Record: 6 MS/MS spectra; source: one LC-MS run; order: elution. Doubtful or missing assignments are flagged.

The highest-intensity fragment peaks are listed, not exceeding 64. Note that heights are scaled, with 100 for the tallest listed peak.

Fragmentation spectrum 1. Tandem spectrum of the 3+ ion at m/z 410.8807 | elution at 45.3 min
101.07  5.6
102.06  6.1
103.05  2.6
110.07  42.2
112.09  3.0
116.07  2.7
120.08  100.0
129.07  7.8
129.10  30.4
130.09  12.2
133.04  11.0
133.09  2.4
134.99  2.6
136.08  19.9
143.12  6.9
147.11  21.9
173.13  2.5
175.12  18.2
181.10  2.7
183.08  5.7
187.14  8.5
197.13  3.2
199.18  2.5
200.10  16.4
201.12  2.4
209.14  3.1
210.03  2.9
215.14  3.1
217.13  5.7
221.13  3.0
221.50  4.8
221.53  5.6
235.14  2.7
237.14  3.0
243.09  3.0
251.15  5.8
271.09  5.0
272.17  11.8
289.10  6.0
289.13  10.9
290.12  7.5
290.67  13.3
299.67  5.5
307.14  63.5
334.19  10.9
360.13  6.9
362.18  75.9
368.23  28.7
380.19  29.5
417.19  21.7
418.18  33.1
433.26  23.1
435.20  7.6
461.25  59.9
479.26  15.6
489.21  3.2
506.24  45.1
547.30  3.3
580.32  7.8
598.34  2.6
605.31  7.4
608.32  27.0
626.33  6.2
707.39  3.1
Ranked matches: {"ELHVFVAQC[+57.0215]K": "99%"}
Theoretical neutral mass: 1229.6227 Da
Mass error: -2.0 ppm
Species: Homo sapiens
Precursor neutral mass: 1229.620 Da
Labelled peaks: 120.08 imm F, 362.18 b3-H2O, 307.14 y2, 461.25 b4-H2O, 506.24 y4, 110.07 imm H, 418.18 y3-NH3, 129.10 y1-H2O, 380.19 b3, 608.32 b5-H2O, 147.11 y1, 417.19 y3-H2O, 200.10 AQ internal, 479.26 b4, 130.09 y1-NH3, 133.04 imm C(cam), 289.13 y2-H2O, 435.20 y3, 290.12 y2-NH3, 605.31 y5, 360.13 AQC[+57.0215] internal, 626.33 b5, 102.06 a1, 289.10 QC[+57.0215] internal, 251.15 LH internal, 101.07 imm Q, 489.21 y4-NH3, 209.14 HV-CO internal, 707.39 b6-H2O, 215.14 a2, 237.14 HV internal

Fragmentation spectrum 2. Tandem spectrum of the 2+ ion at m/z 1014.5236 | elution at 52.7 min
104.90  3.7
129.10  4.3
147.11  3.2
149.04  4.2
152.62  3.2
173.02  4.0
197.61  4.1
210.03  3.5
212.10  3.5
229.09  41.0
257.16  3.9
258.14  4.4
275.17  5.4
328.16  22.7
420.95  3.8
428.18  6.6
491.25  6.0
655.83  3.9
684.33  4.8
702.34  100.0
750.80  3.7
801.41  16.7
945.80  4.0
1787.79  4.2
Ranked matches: {"NNVAGQTSIQTLVPNTDQK": "90%"}
Theoretical neutral mass: 2027.0283 Da
Mass error: +2.1 ppm
Species: Homo sapiens
Precursor neutral mass: 2027.033 Da
Labelled peaks: 702.34 y6, 229.09 b2, 328.16 b3, 801.41 y7, 428.18 PNTD internal, 491.25 y4, 275.17 y2, 684.33 y6-H2O, 258.14 y2-NH3, 129.10 y1-H2O, 257.16 y2-H2O, 212.10 PN internal, 147.11 y1

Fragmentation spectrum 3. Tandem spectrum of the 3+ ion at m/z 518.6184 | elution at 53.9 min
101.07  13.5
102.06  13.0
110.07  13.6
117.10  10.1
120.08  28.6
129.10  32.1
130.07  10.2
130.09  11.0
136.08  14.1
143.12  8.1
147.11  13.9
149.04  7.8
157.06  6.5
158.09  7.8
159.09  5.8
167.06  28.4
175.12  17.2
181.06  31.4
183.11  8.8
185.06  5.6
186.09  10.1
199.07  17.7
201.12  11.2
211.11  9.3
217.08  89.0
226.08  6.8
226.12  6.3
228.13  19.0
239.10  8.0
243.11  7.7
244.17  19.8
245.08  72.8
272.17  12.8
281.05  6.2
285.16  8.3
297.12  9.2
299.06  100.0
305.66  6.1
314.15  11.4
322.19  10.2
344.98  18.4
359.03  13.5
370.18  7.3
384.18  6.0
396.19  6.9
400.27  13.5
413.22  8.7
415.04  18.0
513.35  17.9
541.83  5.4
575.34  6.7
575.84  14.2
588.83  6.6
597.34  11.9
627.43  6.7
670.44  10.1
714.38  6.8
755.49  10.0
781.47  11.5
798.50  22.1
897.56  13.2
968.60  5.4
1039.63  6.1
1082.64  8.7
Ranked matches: {"DEVQNAVQR[+0.9840]LRPK": "95%", "DEVQNAVQ[+0.9840]RLRPK": "5%"}
The fragments leave the site open.
Theoretical neutral mass: 1552.8322 Da
Mass error: +0.8 ppm
Species: Homo sapiens
Precursor neutral mass: 1552.833 Da
Labelled peaks, assuming the first: 217.08 a2, 245.08 b2, 129.10 y1-H2O, 798.50 y6, 244.17 y2, 513.35 y4, 147.11 y1, 101.07 imm Q, 400.27 y3, 897.56 y7, 102.06 imm E, 597.34 y10-NH3++, 781.47 y6-NH3, 314.15 QNA internal, 130.09 y1-NH3, 670.44 y5, 1082.64 y9, 413.22 VQNA internal, 285.16 NAV internal, 541.83 y9++, 968.60 y8

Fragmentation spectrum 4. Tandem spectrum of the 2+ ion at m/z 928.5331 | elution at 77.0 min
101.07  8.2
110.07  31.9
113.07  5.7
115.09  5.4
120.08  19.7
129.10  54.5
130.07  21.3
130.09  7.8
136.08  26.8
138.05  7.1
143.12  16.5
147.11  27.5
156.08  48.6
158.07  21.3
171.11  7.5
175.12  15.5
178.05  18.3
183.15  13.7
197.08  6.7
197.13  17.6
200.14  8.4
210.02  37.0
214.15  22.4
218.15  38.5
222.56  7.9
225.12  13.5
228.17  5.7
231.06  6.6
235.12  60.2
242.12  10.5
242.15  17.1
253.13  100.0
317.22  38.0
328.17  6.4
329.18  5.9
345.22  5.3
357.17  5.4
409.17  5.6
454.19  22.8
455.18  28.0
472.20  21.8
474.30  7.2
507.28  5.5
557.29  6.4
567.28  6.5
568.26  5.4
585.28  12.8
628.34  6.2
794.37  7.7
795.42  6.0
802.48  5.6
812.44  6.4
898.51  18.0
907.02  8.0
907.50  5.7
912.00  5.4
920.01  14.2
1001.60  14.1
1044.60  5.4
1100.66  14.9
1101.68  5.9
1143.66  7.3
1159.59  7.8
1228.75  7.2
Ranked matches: {"QLDDLKVELSQ[+0.9840]LRVAK": "60%", "QLDDLKVELSQLR[+0.9840]VAK": "35%"}
The fragments leave the site open.
Species: Homo sapiens
Precursor neutral mass: 1855.052 Da
Labelled peaks, assuming the first: 129.10 y1-H2O, 218.15 y2, 317.22 y3, 455.18 b4-NH3, 147.11 y1, 454.19 b4-H2O, 214.15 a2, 472.20 b4, 898.51 y8-NH3, 242.15 b2, 920.01 precursor-NH3++, 225.12 b2-NH3, 585.28 b5, 200.14 y2-H2O, 101.07 a1, 130.09 y1-NH3, 1143.66 y10, 567.28 b5-H2O, 812.44 b7, 795.42 b7-NH3, 329.18 a3, 802.48 y7, 568.26 b5-NH3, 357.17 b3, 1044.60 y9

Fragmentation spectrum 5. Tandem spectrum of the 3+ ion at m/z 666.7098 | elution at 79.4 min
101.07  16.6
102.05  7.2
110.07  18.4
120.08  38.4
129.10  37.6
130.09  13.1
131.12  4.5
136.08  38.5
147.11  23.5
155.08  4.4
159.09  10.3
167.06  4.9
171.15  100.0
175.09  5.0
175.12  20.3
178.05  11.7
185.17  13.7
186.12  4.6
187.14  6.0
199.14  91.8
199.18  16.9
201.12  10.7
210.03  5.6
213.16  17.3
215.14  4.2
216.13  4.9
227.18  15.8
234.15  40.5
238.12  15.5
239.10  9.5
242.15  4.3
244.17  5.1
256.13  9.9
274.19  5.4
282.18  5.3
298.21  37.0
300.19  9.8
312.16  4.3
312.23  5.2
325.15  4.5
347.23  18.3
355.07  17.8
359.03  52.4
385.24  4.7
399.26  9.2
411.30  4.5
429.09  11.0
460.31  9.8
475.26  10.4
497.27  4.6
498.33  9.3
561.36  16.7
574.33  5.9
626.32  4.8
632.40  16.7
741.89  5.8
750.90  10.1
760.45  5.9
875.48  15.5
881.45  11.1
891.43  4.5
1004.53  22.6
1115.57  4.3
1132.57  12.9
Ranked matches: {"VVVLSPGTLQEDQATLLSK": "99%"}
Theoretical neutral mass: 1997.1045 Da
Mass error: +1.5 ppm
Species: Homo sapiens
Precursor neutral mass: 1997.108 Da
Labelled peaks: 171.15 a2, 199.14 b2, 234.15 y2, 129.10 y1-H2O, 298.21 b3, 147.11 y1, 1004.53 y9, 347.23 y3, 213.16 VL internal, 561.36 y5, 632.40 y6, 101.07 imm Q, 227.18 LL internal, 875.48 y8, 238.12 PGT-H2O internal, 185.17 VL-CO internal, 130.09 y1-NH3, 201.12 LS internal, 750.90 y14++, 256.13 PGT internal, 300.19 VLS internal, 460.31 y4, 498.33 b5, 399.26 VVLS internal, 102.05 imm E, 187.14 TL-CO internal, 760.45 y7, 741.89 y14-H2O++, 282.18 VLS-H2O internal, 312.23 VVL internal, 216.13 y2-H2O, 626.32 PGTLQE internal, 497.27 PGTLQ internal, 411.30 b4, 155.08 PG internal, 242.15 LQ internal, 215.14 TL internal

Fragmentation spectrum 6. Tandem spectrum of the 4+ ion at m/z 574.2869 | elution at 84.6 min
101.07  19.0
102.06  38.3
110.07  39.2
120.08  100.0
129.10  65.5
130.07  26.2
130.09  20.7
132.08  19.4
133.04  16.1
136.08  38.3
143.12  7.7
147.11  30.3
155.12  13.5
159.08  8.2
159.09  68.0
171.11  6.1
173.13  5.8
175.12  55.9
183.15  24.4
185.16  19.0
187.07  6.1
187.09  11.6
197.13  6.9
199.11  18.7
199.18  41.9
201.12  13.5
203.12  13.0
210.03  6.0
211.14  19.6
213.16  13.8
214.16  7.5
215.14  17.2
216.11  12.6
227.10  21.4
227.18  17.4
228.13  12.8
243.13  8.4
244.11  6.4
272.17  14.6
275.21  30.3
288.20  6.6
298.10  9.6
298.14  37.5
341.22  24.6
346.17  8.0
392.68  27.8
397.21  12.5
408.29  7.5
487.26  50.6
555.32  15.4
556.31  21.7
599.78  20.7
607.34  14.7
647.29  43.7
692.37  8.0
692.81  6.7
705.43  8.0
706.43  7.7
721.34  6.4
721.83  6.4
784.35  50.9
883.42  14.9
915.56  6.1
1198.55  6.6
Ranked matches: {"LLTPEAVEGWSDLVHC[+57.0215]PSQR": "90%"}
Theoretical neutral mass: 2293.1161 Da
Mass error: +1.0 ppm
Species: Homo sapiens
Precursor neutral mass: 2293.118 Da
Labelled peaks: 159.09 imm W, 175.12 y1, 784.35 y6, 487.26 y4, 647.29 y5, 199.18 a2, 110.07 imm H, 102.06 imm E, 298.14 PEA internal, 392.68 y6++, 599.78 y10++, 101.07 imm Q, 227.18 b2, 133.04 imm C(cam), 883.42 y7, 607.34 b6-H2O, 397.21 PEAV internal, 706.43 b7-H2O, 1198.55 y10, 721.83 y12++ iso1, 721.34 y12++

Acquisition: Sample from Homo sapiens. Experimental condition: material: colon tissue; method: LC-MS/MS, Q Exactive HF. Digestion of the proteins employed trypsin. Fragmentation | HCD.